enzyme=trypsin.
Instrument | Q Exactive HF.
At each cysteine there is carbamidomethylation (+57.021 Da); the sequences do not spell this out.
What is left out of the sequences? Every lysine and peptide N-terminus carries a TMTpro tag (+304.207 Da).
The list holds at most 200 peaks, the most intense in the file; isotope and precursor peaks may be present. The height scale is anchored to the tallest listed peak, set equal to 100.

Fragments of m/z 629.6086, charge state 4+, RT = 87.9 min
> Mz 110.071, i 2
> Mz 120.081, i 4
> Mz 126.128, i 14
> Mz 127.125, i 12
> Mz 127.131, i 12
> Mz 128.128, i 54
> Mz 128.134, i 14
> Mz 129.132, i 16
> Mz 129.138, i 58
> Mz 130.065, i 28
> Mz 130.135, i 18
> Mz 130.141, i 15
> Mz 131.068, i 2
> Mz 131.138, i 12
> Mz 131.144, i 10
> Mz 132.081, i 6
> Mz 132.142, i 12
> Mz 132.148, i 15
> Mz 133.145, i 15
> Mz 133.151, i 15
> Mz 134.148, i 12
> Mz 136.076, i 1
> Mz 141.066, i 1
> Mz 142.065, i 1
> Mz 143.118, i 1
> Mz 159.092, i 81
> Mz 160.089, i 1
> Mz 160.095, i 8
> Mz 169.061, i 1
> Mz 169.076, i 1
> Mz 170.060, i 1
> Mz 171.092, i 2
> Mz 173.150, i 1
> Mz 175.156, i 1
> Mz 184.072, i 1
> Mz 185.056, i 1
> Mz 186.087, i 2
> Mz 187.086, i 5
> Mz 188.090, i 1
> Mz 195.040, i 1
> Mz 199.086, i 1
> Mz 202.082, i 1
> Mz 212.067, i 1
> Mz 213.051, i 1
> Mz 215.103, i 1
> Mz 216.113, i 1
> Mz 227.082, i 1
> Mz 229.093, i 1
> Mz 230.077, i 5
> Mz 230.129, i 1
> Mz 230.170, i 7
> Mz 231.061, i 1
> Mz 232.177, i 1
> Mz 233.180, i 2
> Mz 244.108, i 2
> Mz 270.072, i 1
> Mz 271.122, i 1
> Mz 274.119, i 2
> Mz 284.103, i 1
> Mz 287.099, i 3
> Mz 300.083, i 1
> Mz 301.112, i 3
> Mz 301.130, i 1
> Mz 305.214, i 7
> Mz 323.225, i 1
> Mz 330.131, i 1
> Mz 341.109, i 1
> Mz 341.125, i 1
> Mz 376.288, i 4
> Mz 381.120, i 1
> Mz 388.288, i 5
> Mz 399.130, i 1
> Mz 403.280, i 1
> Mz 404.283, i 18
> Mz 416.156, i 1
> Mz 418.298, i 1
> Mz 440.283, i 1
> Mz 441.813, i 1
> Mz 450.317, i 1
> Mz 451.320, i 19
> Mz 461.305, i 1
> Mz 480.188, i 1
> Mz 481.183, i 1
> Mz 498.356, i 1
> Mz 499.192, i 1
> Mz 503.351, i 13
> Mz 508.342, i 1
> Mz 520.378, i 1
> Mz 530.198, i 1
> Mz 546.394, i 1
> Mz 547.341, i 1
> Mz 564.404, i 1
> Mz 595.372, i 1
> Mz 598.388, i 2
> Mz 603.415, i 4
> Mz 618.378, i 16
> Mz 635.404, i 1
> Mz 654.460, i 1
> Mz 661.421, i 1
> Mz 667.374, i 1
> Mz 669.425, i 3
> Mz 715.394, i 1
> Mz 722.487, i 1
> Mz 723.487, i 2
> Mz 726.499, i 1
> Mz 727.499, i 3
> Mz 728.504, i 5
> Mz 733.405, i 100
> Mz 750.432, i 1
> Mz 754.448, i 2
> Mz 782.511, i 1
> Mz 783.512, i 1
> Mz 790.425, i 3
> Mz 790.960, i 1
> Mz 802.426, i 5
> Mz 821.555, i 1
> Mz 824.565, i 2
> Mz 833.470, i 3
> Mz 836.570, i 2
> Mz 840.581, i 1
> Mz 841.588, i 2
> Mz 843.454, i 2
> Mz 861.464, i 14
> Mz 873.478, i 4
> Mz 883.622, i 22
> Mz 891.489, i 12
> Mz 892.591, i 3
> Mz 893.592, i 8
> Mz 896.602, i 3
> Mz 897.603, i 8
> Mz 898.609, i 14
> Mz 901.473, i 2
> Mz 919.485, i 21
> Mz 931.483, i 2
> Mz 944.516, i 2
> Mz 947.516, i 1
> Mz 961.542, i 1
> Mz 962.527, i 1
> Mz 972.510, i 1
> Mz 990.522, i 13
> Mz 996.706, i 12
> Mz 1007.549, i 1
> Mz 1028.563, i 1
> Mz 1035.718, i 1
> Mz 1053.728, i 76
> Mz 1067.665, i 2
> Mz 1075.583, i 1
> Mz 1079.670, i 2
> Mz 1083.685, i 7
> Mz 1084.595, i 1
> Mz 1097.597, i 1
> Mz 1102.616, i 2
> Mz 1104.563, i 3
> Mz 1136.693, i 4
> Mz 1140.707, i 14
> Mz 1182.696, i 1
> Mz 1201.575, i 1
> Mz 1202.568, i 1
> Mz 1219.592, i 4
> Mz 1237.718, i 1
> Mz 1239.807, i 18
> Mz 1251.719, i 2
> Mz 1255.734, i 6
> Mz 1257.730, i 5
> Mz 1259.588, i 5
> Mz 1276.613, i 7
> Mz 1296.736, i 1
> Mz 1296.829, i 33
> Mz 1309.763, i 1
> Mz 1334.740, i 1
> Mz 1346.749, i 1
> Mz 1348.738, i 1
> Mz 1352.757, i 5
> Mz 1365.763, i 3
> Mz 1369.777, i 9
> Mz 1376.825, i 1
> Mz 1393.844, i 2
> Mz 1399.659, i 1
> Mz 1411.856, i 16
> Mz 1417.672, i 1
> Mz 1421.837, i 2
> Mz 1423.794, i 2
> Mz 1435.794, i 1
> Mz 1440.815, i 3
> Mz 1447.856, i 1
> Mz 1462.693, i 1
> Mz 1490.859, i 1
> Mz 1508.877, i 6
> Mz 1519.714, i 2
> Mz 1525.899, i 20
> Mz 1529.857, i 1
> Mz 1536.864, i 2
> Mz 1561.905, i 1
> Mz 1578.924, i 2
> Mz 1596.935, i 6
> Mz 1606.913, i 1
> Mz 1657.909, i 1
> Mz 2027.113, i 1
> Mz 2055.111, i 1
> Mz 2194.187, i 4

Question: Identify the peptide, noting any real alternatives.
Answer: VVDDWANDGWGLKK
Match probability: 99%

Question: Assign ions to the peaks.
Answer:
* 126.128 = tag reporter
* 127.125 = tag reporter
* 127.131 = tag reporter
* 128.128 = tag reporter
* 128.134 = tag reporter
* 129.132 = tag reporter
* 129.138 = tag reporter
* 130.135 = tag reporter
* 130.141 = tag reporter
* 131.138 = tag reporter
* 131.144 = tag reporter
* 132.142 = tag reporter
* 132.148 = tag reporter
* 133.145 = tag reporter
* 133.151 = tag reporter
* 134.148 = tag reporter
* 159.092 = W immonium
* 160.095 = W immonium+i
* 186.087 = int. AN
* 202.082 = int. ND-CO
* 215.103 = int. VD
* 216.113 = int. GW-CO
* 230.077 = int. ND
* 231.061 = int. DD
* 244.108 = int. GW
* 287.099 = int. NDG
* 301.112 = int. AND
* 301.130 = int. GWG
* 305.214 = cleaved tag
* 330.131 = int. VDD
* 376.288 = a1
* 404.283 = b1
* 416.156 = int. DGWG
* 451.320 = y1
* 503.351 = b2
* 546.394 = int. LK
* 603.415 = int. GLK
* 618.378 = b3
* 715.394 = b4-H2O
* 733.405 = b4
* 754.448 = y8-H2O²⁺
* 883.622 = y2
* 891.489 = a5
* 901.473 = b5-H2O
* 919.485 = b5
* 962.527 = a6
* 972.510 = b6-H2O
* 990.522 = b6
* 996.706 = y3
* 1035.718 = y4-H2O
* 1053.728 = y4
* 1104.563 = b7
* 1201.575 = b8-H2O
* 1219.592 = b8
* 1239.807 = y5
* 1259.588 = b9-NH3
* 1276.613 = b9
* 1296.829 = y6
* 1393.844 = y7-H2O
* 1411.856 = y7
* 1462.693 = b10
* 1508.877 = y8-NH3
* 1519.714 = b11
* 1525.899 = y8
* 1578.924 = y9-H2O
* 1596.935 = y9

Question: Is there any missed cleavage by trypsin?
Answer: Cleavage was missed after K13, for a total of 1.

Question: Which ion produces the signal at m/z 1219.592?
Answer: At m/z 1219.592: b8, corresponding to the first 8 residues (VVDDWAND), charge 1+.

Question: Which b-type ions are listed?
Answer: b1, b2, b3, b4, b5, b6, b7, b8, b9, b10 and b11.

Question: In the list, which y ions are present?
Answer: y1, y2, y3, y4, y5, y6, y7, y8 and y9.